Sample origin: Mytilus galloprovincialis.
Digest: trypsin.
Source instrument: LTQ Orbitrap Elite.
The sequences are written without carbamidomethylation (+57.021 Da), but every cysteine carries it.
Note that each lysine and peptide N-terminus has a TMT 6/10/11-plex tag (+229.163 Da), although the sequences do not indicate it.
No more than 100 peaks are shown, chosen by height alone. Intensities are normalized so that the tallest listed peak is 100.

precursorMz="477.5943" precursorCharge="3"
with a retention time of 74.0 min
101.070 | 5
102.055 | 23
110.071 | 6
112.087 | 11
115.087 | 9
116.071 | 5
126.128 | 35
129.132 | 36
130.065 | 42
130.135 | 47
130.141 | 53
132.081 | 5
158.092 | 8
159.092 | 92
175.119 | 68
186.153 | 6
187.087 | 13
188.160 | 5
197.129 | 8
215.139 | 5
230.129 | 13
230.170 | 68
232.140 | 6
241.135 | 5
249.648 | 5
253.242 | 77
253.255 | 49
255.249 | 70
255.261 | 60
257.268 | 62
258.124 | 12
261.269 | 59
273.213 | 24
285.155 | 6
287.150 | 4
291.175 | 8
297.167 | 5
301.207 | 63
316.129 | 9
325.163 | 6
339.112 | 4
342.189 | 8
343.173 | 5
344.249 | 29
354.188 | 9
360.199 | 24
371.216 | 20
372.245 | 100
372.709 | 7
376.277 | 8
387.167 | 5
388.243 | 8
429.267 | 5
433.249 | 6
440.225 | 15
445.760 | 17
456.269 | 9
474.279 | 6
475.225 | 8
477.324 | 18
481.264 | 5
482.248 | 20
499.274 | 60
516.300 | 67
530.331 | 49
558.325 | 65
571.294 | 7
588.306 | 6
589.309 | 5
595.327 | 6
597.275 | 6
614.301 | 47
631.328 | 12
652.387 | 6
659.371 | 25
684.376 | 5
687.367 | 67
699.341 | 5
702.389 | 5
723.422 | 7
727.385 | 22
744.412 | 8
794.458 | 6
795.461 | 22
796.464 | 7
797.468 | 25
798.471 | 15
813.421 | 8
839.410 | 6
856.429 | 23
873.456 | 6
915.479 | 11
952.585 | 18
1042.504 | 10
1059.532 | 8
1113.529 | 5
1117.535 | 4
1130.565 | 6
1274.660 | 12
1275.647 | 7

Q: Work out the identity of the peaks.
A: 175.12 = y1 +R | 388.24 = y3 +GR | 516.30 = y4 +Q | 631.33 = y5 +D | 744.41 = y6 +I | 372.71 = y6^2 | 873.46 = y7 +E | 1059.53 = y8 +W | 1130.57 = y9 +A | 301.21 = b1 +A | 372.25 = b2 +A | 558.33 = b3 +W | 687.37 = b4 +E | 915.48 = b6 +ID | 158.09 = y1-17 | 371.22 = y3-17 | 499.27 = y4-17 | 614.30 = y5-17 | 727.39 = y6-17 | 856.43 = y7-17 | 1042.50 = y8-17 | 273.21 = a1 | 344.25 = a2 | 530.33 = a3 | 659.37 = a4 | 230.13 = internal AW-28 | 258.12 = internal AW | 316.13 = internal WE | 342.19 = internal QGR | 387.17 = internal AWE | 101.07 = imm Q | 102.06 = imm E | 112.09 = imm R-17 | 159.09 = imm W | 230.17 = cleaved tag | 126.13 = tag reporter | 129.13 = tag reporter | 130.14 = tag reporter | 130.14 = tag reporter

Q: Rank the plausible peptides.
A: AAWEIDQGRR (secure)

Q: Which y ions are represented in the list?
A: y1, y3, y4, y5, y6, y7, y8 and y9.

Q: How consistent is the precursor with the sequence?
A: The calculated m/z equals 477.5949; accordingly, the error equals -1.3 ppm.

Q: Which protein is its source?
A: Medium-chain specific acyl-CoA dehydrogenase, mitochondrial (MGAL_10B094572, A0A8B6GGQ7), residues 348 to 357.